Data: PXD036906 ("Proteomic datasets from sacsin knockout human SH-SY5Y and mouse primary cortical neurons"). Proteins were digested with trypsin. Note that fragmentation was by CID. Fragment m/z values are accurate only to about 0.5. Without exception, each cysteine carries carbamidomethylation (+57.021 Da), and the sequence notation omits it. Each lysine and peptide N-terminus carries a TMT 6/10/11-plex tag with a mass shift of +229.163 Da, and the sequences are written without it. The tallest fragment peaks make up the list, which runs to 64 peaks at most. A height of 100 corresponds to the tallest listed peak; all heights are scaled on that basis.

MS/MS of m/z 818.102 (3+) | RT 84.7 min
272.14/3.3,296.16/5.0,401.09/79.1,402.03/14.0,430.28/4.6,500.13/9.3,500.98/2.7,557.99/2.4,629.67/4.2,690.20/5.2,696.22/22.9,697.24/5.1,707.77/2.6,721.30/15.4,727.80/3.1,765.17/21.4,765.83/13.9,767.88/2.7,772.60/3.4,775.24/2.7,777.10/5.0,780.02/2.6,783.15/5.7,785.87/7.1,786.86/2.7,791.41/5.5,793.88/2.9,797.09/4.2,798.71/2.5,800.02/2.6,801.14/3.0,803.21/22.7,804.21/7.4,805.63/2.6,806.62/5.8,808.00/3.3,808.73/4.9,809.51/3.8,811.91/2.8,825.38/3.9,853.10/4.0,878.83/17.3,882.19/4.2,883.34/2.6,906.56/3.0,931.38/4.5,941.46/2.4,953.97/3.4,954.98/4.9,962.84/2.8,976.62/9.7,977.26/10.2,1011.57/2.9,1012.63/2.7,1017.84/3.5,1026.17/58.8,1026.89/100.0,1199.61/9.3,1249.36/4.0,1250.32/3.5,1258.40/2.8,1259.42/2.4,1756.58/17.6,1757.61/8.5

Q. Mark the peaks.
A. 401.09 y3; 500.13 y4; 696.22 y6; 690.20 b4; 803.21 b5; 1199.61 b9; 721.30 b12 2+; 785.87 b13 2+; 1756.58 b15; 878.83 b15 2+; 977.26 b17 2+; 1026.89 b18 2+; 402.03 y3 iso1; 500.98 y4 iso1; 697.24 y6 iso1; 804.21 b5 iso1; 1757.61 b15 iso1

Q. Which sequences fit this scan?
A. SLPYLPADIGNAEGEPVVPER
Probability correct: 0.99

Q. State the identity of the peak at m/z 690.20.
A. m/z 690.20 represents b4, namely the first 4 residues (SLPY), charge 1+.

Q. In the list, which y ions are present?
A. y3, y4 and y6.